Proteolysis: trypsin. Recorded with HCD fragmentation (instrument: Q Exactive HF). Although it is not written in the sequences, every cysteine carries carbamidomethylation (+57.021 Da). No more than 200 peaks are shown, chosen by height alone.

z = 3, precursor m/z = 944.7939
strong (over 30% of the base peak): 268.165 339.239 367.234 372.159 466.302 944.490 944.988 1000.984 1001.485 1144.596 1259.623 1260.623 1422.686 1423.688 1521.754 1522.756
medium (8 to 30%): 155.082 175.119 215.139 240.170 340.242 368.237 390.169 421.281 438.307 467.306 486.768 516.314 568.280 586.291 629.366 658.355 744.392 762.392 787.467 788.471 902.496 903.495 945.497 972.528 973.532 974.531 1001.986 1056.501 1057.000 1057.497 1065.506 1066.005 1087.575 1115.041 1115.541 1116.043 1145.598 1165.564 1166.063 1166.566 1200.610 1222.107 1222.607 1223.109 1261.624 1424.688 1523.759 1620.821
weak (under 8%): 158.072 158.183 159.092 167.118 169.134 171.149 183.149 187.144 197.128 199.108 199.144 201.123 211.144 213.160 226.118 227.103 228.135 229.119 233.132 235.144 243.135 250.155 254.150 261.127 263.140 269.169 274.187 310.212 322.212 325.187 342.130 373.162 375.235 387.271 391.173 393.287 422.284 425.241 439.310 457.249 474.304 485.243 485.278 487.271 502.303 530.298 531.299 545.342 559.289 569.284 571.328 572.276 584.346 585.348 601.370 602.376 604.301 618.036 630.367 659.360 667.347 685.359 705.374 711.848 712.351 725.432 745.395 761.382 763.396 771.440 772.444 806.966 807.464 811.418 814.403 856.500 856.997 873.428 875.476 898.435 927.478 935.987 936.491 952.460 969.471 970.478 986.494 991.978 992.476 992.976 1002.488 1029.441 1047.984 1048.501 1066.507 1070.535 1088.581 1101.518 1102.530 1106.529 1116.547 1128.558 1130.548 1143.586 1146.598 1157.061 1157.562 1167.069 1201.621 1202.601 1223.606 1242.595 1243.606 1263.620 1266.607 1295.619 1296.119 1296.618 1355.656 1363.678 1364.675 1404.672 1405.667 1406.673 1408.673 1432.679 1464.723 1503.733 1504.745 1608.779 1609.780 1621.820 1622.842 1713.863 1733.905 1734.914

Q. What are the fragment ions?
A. 1000.984 (y20 2+), 1001.485 (y20 2+ M+1), 268.165 (int PLG), 372.159 (b3-H2O), 1001.986 (y20 2+ M+2), 1166.063 (y23 2+ M+1), 175.119 (y1), 1165.564 (y23 2+), 972.528 (y9), 762.392 (y7), 1057.000 (y21-H2O 2+ M+1), 1222.607 (y24 2+ M+1), 1115.541 (y22 2+ M+1), 1222.107 (y24 2+), 1056.501 (y21-H2O 2+), 1166.566 (y23 2+ M+2), 1115.041 (y22 2+), 1116.043 (y22 2+ M+2), 390.169 (b3), 1066.005 (y21 2+ M+1), 215.139 (a2), 586.291 (b5-H2O), 1223.109 (y24 2+ M+2), 1065.506 (y21 2+), 1057.497 (y21-H2O 2+ M+2), 486.768 (y9 2+), 1200.610 (y12), 1167.069 (y23 2+ M+3), 269.169 (int PLG M+1), 375.235 (y3), 1066.507 (y21 2+ M+2), 1002.488 (y20 2+ M+3), 487.271 (y9 2+ M+1), 992.976 (y20-NH3 2+ M+1), 373.162 (b3-H2O M+1), 763.396 (y7 M+1), 992.476 (y20-NH3 2+), 325.187 (int NPL), 1363.678 (y13), 1296.119 (y25 2+ M+1), 685.359 (b6-H2O), 1201.621 (y12 M+1), 1116.547 (y22 2+ M+3), 1296.618 (y25 2+ M+2), 705.374 (y6), 1263.620 (y25-CH4SO 2+), 485.243 (b4-H2O), 1608.779 (y16), 1223.606 (y24 2+ M+3), 545.342 (y5), 873.428 (y17 2+), 1609.780 (y16 M+1), 1295.619 (y25 2+), 875.476 (y8), 986.494 (b9), 243.135 (b2), 1143.586 (y11), 952.460 (y19 2+), 604.301 (b5), 814.403 (b7-H2O), 1464.723 (y14), 1364.675 (y13 M+1), 991.978 (y20-H2O 2+), 1106.529 (y22-NH3 2+), 474.304 (y4), 391.173 (b3 M+1)

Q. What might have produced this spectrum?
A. EIM[+15.9949]LTVEPGTHGSTYGGNPLGCAVSIR 0.99

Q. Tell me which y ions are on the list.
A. y1, y3, y4, y5, y6, y7, y8, y9, y11, y12, y13, y14, y16, y17, y19, y20, y21, y22, y23, y24 and y25.

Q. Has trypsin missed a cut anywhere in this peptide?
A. No site was missed.

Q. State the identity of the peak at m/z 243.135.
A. m/z 243.135 represents b2, namely the first 2 residues (EI), charge 1+.